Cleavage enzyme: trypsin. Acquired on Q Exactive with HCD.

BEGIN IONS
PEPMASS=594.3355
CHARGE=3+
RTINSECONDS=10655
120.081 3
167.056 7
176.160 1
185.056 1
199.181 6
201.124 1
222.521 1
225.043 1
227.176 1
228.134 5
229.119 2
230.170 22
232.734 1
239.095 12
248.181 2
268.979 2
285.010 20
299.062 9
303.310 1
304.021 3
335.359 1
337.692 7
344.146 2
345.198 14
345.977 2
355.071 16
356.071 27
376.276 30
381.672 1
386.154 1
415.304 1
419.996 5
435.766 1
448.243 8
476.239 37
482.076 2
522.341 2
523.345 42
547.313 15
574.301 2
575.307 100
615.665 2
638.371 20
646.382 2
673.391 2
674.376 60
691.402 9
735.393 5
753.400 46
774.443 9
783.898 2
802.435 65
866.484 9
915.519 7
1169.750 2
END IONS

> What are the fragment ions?
- 120.08: Imm-F
- 199.18: int LI-CO
- 201.12: int ID-CO
- 227.18: int LI
- 228.13: int VQ
- 229.12: int ID
- 230.17: tag ion
- 344.15: int IDD
- 345.20: b(1)
- 376.28: y(1)
- 448.24: a(2)
- 476.24: b(2)
- 523.35: y(2)
- 547.31: a(3)
- 575.31: b(3)
- 638.37: y(3)
- 646.38: a(4)
- 674.38: b(4)
- 735.39: y(4)-H2O
- 753.40: y(4)
- 774.44: a(5)
- 802.44: b(5)
- 866.48: y(5)
- 915.52: b(6)

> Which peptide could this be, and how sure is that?
1. (+229.16)-DMVVQLIDDFK(+229.16), probability 99%

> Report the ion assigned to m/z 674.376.
Ion b(4) is the peak at m/z 674.376: the first 4 residues (DMVV), charge 1+.

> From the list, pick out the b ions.
b1, b2, b3, b4, b5 and b6.

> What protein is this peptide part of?
SRSF protein kinase 2 (SRPK2, P78362), residues 143 to 153.

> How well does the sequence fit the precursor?
Expected m/z 594.3355; deviation 0.0 ppm.